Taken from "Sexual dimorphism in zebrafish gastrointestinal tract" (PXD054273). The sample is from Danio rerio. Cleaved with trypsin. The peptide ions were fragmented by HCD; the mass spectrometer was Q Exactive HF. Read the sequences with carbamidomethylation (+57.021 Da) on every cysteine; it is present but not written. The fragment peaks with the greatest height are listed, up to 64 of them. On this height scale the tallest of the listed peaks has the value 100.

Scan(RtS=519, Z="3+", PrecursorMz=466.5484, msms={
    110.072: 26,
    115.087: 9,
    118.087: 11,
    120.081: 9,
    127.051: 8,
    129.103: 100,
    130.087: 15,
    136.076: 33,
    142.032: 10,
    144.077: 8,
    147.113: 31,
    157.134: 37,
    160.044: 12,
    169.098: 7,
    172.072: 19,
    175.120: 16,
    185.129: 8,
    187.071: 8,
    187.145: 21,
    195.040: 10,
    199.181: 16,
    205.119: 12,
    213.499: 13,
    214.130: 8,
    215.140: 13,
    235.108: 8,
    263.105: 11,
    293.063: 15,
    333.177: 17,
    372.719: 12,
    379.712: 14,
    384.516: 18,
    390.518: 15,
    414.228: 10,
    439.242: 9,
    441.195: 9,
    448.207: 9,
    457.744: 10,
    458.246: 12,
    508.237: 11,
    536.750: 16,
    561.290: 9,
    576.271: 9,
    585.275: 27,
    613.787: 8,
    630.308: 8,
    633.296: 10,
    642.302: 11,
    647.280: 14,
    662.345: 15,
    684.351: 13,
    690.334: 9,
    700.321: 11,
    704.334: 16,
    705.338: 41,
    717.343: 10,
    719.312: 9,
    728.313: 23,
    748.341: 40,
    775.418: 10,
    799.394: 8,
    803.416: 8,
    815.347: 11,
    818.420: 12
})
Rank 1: NGGPGSEHTIDGEK
Reliability: almost certain, 99%
PTMs: none
Monoisotopic mass: 1396.6219 Da
Cleavages seen: 11 of 13
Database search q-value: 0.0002
Ions assigned:
m/z 129.103: y1-H2O
m/z 147.113: y1
m/z 585.275: y11^2
m/z 110.072: Imm-H
m/z 172.072: b2
m/z 333.177: y3
m/z 536.750: y10^2
m/z 662.345: y6
m/z 390.518: y11^3
m/z 130.087: y1-NH3
m/z 642.302: y13^2
m/z 508.237: y9^2
m/z 633.296: y13-H2O^2
m/z 576.271: y11-H2O^2
m/z 448.207: y4
m/z 561.290: y5
m/z 613.787: y12^2
m/z 144.077: a2
m/z 799.394: y7